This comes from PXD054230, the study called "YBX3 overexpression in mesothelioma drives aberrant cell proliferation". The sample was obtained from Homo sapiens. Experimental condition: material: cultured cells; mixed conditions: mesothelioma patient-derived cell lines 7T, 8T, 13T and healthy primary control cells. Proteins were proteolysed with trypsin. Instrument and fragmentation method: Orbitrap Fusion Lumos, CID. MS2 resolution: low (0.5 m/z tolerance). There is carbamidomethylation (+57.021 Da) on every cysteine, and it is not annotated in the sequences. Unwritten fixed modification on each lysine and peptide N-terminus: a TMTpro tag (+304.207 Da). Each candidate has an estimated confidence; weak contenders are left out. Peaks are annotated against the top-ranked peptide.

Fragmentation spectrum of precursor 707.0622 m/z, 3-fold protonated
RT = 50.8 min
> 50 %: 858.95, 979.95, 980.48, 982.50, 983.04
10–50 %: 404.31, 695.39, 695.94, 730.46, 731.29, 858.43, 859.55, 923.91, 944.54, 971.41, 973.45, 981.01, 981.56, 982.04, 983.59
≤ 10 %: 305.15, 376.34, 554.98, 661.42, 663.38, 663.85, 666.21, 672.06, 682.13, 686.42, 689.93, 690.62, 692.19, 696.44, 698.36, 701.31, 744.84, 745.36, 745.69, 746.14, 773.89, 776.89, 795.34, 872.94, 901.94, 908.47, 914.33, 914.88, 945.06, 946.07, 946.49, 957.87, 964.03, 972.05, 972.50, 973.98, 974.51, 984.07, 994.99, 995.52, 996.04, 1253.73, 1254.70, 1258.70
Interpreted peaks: 695.39: y9²⁺, 858.95: y12²⁺, 404.31: b1, 730.46: b4, 663.85: b6²⁺, 872.94: b10²⁺, 923.91: b11²⁺, 973.45: b12²⁺, 376.34: a1, 701.31: p-H2O³⁺, 731.29: b4 iso1
What it could be:
  VPNDKYYGAQTVR: very strong, 98%
Elemental formula: C83[13C]14H153N21[15N]4O27; Precursor mass error: -3.4 ppm; Matched intensity: 23%; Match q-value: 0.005; Source protein: Fumarate hydratase, mitochondrial (FH, P07954); Residues: 62-74; Taxon: Homo sapiens; Order taken from the database: P2-D4, K5-Y6, Y7-Q10